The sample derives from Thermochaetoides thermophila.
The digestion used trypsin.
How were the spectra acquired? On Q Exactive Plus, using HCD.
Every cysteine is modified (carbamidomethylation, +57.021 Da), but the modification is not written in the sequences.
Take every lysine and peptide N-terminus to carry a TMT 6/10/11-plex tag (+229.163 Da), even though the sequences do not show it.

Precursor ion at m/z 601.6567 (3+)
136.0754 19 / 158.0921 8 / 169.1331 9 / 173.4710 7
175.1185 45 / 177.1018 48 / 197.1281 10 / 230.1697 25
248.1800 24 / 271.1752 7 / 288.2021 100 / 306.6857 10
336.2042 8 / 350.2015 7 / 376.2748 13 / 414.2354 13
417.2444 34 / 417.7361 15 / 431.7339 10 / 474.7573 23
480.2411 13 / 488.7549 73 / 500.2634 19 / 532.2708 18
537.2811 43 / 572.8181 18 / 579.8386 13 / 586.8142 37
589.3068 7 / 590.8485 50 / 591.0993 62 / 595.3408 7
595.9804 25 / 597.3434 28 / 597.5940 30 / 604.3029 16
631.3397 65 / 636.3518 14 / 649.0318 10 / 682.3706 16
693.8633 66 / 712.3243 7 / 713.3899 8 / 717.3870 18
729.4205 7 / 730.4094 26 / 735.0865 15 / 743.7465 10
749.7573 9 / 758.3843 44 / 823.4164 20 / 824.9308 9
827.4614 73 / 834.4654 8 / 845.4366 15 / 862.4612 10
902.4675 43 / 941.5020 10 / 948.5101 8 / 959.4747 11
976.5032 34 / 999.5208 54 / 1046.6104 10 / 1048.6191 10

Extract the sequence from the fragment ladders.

Precursor neutral mass is 1801.948 Da (m/z 601.6567, charge state 3+).

y series (read from the C-terminus; start 19.018, water plus a proton):
y1 175.1185: +156.1007 = R
y2 288.2021: +113.0836 = L/I
y3 417.2444: +129.0423 = E
y4 532.2708: +115.0264 = D
y5 631.3397: +99.0689 = V
y6 730.4094: +99.0697 = V
y7 827.4614: +97.0520 = P
y8 941.5020: +114.0406 = N
Step from the final y ion to the whole peptide (MH+): 861.45 = a stretch that the mass alone does not identify

b ladder from the N-terminus, baseline proton = 1.007:
b ion 862.4612: +861.4539 = a stretch that the mass alone does not identify
b ion 976.5032: +114.0420 = N

Combined: <gap 861.4539>NPVVDELR. These steps give only the mass of each gap. Read L as L or I.

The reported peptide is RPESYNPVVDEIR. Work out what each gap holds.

- [+229.1629]-RPESY: calculated 861.455, observed 861.4539
Total: 1801.953 Da calculated, 1801.948 Da from the precursor.

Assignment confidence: 99%
Annotated peaks:
136.0754: immonium Y
158.0921: y1-NH3+
169.1331: PV-CO internal
175.1185: y1+
197.1281: PV internal
230.1697: intact tag
271.1752: y2-NH3+
288.2021: y2+
306.6857: b3++
350.2015: b4++
414.2354: y7++
417.2444: y3+
431.7339: b5++
480.2411: b6-NH3++
488.7549: b6++
532.2708: y4+
537.2811: b7++
586.8142: b8++
595.3408: b3-NH3+
595.9804: precursor-NH3+++
631.3397: y5+
636.3518: b9++
682.3706: b4-NH3+
693.8633: b10++
730.4094: y6+
758.3843: b11++
827.4614: y7+
834.4654: a5+
845.4366: b5-NH3+
862.4612: b5+
941.5020: y8+
948.5101: a6+
959.4747: b6-NH3+
976.5032: b6+